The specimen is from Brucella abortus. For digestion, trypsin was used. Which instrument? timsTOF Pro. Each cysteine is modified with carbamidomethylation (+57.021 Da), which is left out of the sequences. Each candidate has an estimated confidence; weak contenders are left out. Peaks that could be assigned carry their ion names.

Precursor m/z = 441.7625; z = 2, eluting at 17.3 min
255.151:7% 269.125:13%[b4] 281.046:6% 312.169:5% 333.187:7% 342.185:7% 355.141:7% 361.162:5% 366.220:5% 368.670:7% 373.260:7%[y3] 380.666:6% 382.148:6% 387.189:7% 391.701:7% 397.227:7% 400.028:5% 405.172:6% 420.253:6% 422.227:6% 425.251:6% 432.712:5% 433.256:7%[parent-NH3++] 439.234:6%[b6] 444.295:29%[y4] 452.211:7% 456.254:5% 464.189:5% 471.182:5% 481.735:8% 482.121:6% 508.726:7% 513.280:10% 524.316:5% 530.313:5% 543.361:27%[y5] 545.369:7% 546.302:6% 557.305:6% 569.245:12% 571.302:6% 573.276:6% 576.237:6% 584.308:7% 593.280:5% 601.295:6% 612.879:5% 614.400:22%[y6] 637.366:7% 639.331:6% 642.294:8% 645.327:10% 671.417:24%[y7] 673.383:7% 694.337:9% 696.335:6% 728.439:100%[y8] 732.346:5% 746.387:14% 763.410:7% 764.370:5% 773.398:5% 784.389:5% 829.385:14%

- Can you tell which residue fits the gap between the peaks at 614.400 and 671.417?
  Subtraction gives 57.017, which matches the residue mass of glycine (G) (57.021).

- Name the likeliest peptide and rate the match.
  GPGGAVAVVR
Conf.: 99%

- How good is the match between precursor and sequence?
  The theoretical m/z is 441.7614, which gives an error of +2.4 ppm.

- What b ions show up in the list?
  b4 and b6.

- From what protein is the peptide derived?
  D-aminopeptidase (dap, Q579G4), residues 22 to 31.